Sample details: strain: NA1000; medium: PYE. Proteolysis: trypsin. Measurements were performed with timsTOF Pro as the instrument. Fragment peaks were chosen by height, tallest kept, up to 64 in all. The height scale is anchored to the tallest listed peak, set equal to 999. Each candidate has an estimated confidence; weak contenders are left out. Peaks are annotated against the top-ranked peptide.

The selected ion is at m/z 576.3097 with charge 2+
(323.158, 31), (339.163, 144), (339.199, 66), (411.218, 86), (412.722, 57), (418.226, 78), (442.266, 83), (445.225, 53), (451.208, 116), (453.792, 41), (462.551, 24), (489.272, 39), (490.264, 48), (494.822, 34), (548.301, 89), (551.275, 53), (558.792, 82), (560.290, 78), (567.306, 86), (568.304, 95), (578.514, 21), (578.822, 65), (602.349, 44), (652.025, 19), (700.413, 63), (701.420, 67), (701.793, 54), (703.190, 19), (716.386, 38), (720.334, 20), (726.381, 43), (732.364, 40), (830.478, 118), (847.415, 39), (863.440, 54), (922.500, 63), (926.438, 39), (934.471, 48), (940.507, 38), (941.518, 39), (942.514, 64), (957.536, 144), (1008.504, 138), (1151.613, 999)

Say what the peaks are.
418.226 (y_4+); 489.272 (y_5+ +A); 602.349 (y_6+ +I); 701.420 (y_7+ +V); 957.536 (y_9+ +QQ); 451.208 (b_4+); 863.440 (b_8+); 934.471 (b_9+ +A); 940.507 (y_9-NH3+); 716.386 (b_7-H2O+); 567.306 (precursor-H2O++); 1151.613 (precursor+); 941.518 (y_9-NH3+ M+1)

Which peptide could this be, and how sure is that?
GHQQVIAQ(deam)AAK
How sure: 99%

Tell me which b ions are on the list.
b4, b8 and b9.

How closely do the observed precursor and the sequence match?
A theoretical m/z of 576.3120 puts the error at -4.0 ppm.

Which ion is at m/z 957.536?
The peak at m/z 957.536 is assigned to y_9+, which represents the last 9 residues (QQVIAQAAK), charge 1+.

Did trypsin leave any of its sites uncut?
Missed cleavages: none.